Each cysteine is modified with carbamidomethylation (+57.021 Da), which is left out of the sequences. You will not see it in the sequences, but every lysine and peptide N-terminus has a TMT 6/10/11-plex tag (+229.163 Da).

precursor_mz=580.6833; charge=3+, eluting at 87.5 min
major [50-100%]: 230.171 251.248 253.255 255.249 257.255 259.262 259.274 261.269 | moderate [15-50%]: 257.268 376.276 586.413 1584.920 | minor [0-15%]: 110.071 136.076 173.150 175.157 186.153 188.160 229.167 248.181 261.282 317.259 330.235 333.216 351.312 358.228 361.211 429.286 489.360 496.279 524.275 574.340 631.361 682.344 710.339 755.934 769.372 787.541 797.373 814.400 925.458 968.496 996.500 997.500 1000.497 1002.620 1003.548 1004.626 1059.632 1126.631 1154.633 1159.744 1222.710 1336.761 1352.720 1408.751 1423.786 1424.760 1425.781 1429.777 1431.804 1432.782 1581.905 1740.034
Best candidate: MYGESKPLK (very likely, 90%)
Modified residues: only the fixed ones
Formula: C71[13C]12H137N14[15N]3O20S
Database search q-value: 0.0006
Taxon: Mytilus galloprovincialis
Order not fixed by the main ion series: none
Fragment ions: 376.276 (y1 +K), 489.360 (y2 +L), 586.413 (y3 +P), 1159.744 (y6 +ESK), 361.211 (b1 +M), 524.275 (b2 +Y), 710.339 (b4 +GE), 797.373 (b5 +S), 1154.633 (b6 +K), 333.216 (a1), 496.279 (a2), 682.344 (a4), 769.372 (a5), 1126.631 (a6), 1740.034 (prec), 136.076 (immonium Y), 230.171 (cleaved tag)

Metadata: Biological source: Mytilus galloprovincialis. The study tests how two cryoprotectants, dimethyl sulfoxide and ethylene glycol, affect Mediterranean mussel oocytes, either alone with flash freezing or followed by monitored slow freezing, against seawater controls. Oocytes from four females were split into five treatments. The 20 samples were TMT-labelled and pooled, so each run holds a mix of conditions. Conditions of this sample: material: oocytes; multiplexed conditions: seawater control, DMSO 1.5 M, ethylene glycol 1.5 M, each cryoprotectant with flash freezing or monitored slow freezing; fraction: 6. The sample was digested using trypsin. Data acquired on LTQ Orbitrap Elite.